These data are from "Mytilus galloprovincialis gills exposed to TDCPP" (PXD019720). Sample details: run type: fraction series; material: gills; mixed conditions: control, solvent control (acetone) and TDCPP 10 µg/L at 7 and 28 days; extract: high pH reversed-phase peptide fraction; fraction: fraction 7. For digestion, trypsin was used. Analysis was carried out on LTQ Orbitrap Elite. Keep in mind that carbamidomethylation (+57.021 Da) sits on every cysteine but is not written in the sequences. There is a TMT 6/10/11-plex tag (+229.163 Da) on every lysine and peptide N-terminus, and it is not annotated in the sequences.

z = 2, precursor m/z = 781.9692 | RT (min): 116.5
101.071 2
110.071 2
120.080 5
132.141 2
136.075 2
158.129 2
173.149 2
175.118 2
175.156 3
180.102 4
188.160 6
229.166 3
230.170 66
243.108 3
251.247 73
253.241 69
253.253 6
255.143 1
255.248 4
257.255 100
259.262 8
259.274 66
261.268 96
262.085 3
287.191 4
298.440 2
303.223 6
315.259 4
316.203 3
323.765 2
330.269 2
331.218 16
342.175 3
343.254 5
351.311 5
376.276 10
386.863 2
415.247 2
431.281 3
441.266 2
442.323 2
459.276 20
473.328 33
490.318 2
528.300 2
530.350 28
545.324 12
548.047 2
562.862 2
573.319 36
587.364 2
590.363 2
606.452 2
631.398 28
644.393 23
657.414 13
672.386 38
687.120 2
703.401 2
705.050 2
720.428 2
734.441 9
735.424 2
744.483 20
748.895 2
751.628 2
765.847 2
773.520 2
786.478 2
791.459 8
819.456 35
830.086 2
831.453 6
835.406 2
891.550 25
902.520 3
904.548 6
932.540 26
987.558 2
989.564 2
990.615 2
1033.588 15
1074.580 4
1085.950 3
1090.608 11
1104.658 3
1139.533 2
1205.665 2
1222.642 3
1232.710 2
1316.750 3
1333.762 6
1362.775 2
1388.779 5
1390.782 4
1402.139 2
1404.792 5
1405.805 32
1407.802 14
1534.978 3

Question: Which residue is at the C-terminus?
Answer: Lysine [K].

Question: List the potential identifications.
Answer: TQNVFLTGPK (99%)

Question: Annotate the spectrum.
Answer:
ion	m/z
tag ion	230.170
b4	672.386
b3	573.319
b5	819.456
y2	473.328
y3	530.350
y4	631.398
b6	932.540
y6	891.550
a4	644.393
b2	459.276
y5	744.483
b1	331.218
b7	1033.588
a3	545.324
b8	1090.608
y1	376.276
a5	791.459
a6	904.548
a1	303.223
F immonium	120.080
a2	431.281
internal QNV	342.175
y8	1104.658
b2-18	441.266
y7	990.615
y9	1232.710
Q immonium	101.071

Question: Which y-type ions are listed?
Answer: y1, y2, y3, y4, y5, y6, y7, y8 and y9.

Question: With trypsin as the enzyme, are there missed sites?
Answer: Zero.

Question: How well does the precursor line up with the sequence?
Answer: The error is +0.3 ppm relative to the theoretical m/z of 781.9690.